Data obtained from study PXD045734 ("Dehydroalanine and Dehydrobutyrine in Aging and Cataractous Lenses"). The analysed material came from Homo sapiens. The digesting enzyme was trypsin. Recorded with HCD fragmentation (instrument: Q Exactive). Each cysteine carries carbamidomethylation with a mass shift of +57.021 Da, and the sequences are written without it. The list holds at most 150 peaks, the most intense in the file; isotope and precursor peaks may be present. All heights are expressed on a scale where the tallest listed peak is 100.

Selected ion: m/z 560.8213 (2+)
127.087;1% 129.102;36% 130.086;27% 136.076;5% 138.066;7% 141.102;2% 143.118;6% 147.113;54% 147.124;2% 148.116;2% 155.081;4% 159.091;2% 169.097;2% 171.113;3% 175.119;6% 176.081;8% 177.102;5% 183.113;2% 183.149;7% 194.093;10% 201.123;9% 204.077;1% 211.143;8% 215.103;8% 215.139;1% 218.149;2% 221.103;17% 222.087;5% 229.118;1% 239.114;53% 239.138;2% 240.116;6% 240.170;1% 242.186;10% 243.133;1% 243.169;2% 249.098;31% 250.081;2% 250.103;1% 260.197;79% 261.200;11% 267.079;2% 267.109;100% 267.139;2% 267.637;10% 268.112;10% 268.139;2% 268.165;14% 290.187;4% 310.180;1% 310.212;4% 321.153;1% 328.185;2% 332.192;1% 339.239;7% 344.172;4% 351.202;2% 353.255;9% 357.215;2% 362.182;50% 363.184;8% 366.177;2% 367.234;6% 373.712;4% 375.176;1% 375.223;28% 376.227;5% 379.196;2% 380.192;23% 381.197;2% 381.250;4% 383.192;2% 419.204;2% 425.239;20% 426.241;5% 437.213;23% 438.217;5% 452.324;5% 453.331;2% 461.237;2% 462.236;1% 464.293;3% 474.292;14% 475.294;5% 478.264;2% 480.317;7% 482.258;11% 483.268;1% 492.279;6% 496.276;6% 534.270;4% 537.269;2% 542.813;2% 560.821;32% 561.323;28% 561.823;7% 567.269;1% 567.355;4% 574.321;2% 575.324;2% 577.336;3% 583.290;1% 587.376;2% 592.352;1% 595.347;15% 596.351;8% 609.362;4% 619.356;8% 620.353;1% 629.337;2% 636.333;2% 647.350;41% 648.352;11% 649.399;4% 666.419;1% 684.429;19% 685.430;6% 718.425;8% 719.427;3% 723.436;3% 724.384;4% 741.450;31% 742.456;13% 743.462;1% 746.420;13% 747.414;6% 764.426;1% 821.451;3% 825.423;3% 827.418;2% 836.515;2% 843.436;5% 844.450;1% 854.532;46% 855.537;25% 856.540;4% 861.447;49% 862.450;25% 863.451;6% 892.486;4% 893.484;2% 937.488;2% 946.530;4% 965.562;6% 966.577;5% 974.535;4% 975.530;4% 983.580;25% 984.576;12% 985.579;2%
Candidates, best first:
- HELGPLVDLK (confidence 0.99)
Theoretical neutral mass: 1119.6288 Da | Share of listed intensity explained: 82% | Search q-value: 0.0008 | Protein: Neuronal cell adhesion molecule (NRCAM, Q92823) | Protein positions: 996-1005 | Protein's organism: Homo sapiens | Residues the ladder does not order: none
Marked peaks:
147.113  y1
260.197  y2
375.223  y3
474.292  y4
587.376  y5
684.429  y6
741.450  y7
854.532  y8
983.580  y9
267.109  b2
380.192  b3
437.213  b4
534.270  b5
267.637  b5²⁺
647.350  b6
746.420  b7
373.712  b7²⁺
861.447  b8
974.535  b9
129.102  y1-H2O
130.086  y1-NH3
242.186  y2-H2O
243.169  y2-NH3
357.215  y3-H2O
666.419  y6-H2O
723.436  y7-H2O
965.562  y9-H2O
249.098  b2-H2O
362.182  b3-H2O
419.204  b4-H2O
629.337  b6-H2O
843.436  b8-H2O
239.114  a2
619.356  a6
718.425  a7
946.530  a9
560.821  prec²⁺
127.087  GP-CO internal
143.118  LG-CO internal
155.081  GP internal
171.113  LG internal
183.149  PL-CO internal
201.123  DL-CO internal
211.143  PL internal
215.103  VD internal
215.139  EL-CO internal
229.118  DL internal
243.133  EL internal
268.165  LGP internal
310.212  PLV internal
328.185  LVD internal
367.234  GPLV internal
381.250  LGPL internal
425.239  PLVD internal
148.116  y1 isotope
240.116  a2 isotope
250.103  b2-H2O isotope
261.200  y2 isotope
268.112  b2 isotope
268.139  b5²⁺ isotope
363.184  b3-H2O isotope
376.227  y3 isotope
381.197  b3 isotope
426.241  PLVD internal isotope
438.217  b4 isotope
475.294  y4 isotope
561.323  prec²⁺ isotope
561.823  prec²⁺ 2nd isotope
620.353  a6 isotope
648.352  b6 isotope
685.430  y6 isotope
719.427  a7 isotope
742.456  y7 isotope
743.462  y7 2nd isotope
855.537  y8 isotope
856.540  y8 2nd isotope
862.450  b8 isotope
863.451  b8 2nd isotope
975.530  b9 isotope
984.576  y9 isotope
985.579  y9 2nd isotope